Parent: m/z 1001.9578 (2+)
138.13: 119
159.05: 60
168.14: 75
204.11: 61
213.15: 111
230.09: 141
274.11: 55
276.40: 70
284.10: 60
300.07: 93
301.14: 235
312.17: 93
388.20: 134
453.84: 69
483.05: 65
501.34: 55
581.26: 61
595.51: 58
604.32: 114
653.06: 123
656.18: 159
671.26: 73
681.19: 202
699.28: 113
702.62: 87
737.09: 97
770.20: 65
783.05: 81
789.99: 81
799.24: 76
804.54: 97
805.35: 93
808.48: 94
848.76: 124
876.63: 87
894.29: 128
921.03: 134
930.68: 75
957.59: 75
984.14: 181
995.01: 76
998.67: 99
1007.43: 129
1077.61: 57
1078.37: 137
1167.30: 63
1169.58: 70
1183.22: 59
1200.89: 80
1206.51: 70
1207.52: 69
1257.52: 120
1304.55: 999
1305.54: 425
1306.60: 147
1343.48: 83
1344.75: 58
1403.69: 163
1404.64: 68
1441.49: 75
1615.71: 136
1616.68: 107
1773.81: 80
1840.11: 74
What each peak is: 604.32 (y5), 805.35 (y7), 1007.43 (y9), 1078.37 (y10), 1304.55 (y12), 653.06 (y12²⁺), 1403.69 (y13), 702.62 (y13²⁺), 1615.71 (y15), 808.48 (y15²⁺), 1773.81 (y17), 230.09 (b2), 301.14 (b3), 388.20 (b4), 699.28 (b7), 213.15 (b2-NH3), 284.10 (b3-NH3), 681.19 (b7-H2O), 671.26 (a7), 1257.52 (a13), 1305.54 (y12+i), 1404.64 (y13+i), 1616.68 (y15+i)
Plausible peptides:
* TQASPDVPEASDSNPANFR | almost certain, 99%
Modified residues: none; Calculated monoisotopic mass: 2001.9028 Da; Precursor mass error: -0.9 ppm; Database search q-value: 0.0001; Order taken from the database: T1-Q2, P5-D6, P8-E9, S11-D12, S13-N14, P15-R19

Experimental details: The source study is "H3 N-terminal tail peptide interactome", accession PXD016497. Material from Xenopus laevis was analysed. Experimental condition: material: egg extract; extract: biotinylated H3.3 N-terminal tail peptide pull-down, streptavidin beads. The digesting enzyme was trypsin. The instrument was Orbitrap Fusion, and the fragmentation method was HCD. The fragment scans are low resolution (about ±0.5 m/z).